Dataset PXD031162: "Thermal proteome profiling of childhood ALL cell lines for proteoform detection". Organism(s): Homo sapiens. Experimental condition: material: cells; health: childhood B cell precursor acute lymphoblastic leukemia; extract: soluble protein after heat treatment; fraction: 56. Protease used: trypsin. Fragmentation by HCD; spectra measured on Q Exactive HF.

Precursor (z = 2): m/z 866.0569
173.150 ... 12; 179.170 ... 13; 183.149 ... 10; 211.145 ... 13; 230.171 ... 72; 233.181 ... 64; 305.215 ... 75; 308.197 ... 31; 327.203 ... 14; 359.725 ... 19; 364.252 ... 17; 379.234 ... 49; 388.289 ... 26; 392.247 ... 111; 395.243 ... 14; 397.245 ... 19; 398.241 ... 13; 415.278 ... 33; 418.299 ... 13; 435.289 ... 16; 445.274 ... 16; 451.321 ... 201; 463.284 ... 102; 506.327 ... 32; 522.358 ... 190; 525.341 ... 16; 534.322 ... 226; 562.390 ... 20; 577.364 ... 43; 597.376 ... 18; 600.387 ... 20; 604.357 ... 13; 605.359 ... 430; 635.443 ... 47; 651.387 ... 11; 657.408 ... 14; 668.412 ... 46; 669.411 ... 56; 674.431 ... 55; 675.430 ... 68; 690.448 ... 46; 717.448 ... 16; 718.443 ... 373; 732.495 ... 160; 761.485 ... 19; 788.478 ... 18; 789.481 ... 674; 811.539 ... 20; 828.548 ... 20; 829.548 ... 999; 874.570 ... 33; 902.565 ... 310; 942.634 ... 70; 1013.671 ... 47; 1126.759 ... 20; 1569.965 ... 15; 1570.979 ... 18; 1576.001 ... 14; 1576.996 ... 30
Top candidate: (+304.21)-SAAAIALPPIAK(+304.21)
ID confidence: almost certain, 99%
Modified residues: a TMTpro tag on the N-terminus and a TMTpro tag on K12
Intensity explained: 85%
Bond coverage: 11 of 11
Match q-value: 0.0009
Residues whose order the peaks leave open: none
What each peak is:
451.32	y1
522.36	y2
635.44	y3
732.50	y4
829.55	y5
942.63	y6
1013.67	y7
1126.76	y8
392.25	b1
463.28	b2
534.32	b3
605.36	b4
718.44	b5
789.48	b6
902.57	b7
445.27	b2-H2O
364.25	a1
435.29	a2
506.33	a3
577.36	a4
690.45	a5
761.49	a6
874.57	a7
183.15	LP-CO internal
211.15	LP internal
308.20	LPP internal
327.20	AAAI internal
379.23	ALPP internal
305.22	intact tag